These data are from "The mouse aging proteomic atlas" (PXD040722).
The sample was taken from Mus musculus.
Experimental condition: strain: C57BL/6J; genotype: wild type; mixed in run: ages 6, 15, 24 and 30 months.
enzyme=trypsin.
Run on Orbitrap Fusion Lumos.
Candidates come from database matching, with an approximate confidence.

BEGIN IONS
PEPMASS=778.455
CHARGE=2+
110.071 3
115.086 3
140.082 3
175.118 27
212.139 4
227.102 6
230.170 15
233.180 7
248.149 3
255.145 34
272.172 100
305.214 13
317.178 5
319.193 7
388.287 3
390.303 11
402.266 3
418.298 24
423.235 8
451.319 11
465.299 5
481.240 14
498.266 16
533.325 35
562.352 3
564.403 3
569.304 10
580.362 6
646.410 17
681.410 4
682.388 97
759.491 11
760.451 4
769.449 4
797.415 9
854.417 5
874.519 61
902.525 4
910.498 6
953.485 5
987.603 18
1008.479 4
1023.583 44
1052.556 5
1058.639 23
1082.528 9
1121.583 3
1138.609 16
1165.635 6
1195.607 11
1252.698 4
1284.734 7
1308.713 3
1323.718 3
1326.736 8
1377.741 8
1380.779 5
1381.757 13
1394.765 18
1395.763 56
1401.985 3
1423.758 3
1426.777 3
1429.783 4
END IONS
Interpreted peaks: 175.118 -> y1; 227.102 -> int PE; 255.145 -> y2-NH3; 272.172 -> y2; 305.214 -> intact tag; 390.303 -> a1; 418.298 -> b1; 481.240 -> y4-NH3; 498.266 -> y4; 533.325 -> b2; 569.304 -> y5; 646.410 -> b3; 682.388 -> y6; 759.491 -> b4; 769.449 -> parent-H2O^2; 797.415 -> y7; 874.519 -> b5; 910.498 -> y8; 987.603 -> b6; 1023.583 -> y9; 1058.639 -> b7; 1121.583 -> y10-NH3; 1138.609 -> y10; 1284.734 -> b9
Candidates, best first:
  [+304.2071]-LDLLDLAPEPR (99%)
PTMs: a TMTpro tag on the N-terminus; Cleavages seen: 9 of 10; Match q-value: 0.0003; From protein: Beta-1,4 N-acetylgalactosaminyltransferase 1 (B4galnt1, Q09200); Organism: Mus musculus; Precursor neutral mass: 1554.895 Da